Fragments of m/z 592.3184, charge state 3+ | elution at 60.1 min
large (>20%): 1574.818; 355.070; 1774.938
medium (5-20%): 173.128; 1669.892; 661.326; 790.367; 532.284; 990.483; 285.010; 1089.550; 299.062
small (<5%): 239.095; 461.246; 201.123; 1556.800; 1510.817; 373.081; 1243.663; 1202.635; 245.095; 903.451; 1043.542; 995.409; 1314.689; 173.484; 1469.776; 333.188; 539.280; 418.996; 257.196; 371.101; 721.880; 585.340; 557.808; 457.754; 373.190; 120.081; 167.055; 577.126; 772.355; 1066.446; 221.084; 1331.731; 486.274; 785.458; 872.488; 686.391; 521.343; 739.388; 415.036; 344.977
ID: SLPM(ox)KLVSLEEAQARS [almost certain, 99%]
Elemental formula: C75H131N21O26S
Monoisotopic mass: 1773.9295 Da
Intensity explained: 74%
Bonds covered: 12 of 15
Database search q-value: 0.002
Precursor neutral mass: 1773.933 Da
Peak labels:
a(2)+ 173.128
b(2)+ 201.123
int(PM(ox)) 245.095
y(3)+ 333.188
int(PM(ox)K) 373.190
y(4)+ 461.246
int(LPM(ox)K) 486.274
y(5)+ 532.284
b(10)++ 557.808
int(PM(ox)KLV) 585.340
y(6)+ 661.326
b(6)+ 686.391
b(13)++ 721.880
y(13)++ 739.388
y(7)-H2O+ 772.355
b(7)+ 785.458
y(7)+ 790.367
b(8)+ 872.488
y(8)+ 903.451
y(9)+ 990.483
y(10)+ 1089.550
y(11)+ 1202.635
b(11)+ 1243.663
b(12)+ 1314.689
y(14)-CH4SO+ 1510.817
y(14)-H2O+ 1556.800
y(14)+ 1574.818
b(15)+ 1669.892
p+ 1774.938

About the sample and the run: The sample was obtained from Homo sapiens. The sample: run type: fraction series; strain: SK-N-MC expressing HLA-A*02:01; material: cells; health: Ewing sarcoma; treatment: untreated; extract: HLA class I peptides (bb7.2 immunoprecipitation); fraction: 5. The peptides under study were measured in the absence of a protease digestion step. Spectra were acquired on Orbitrap Fusion.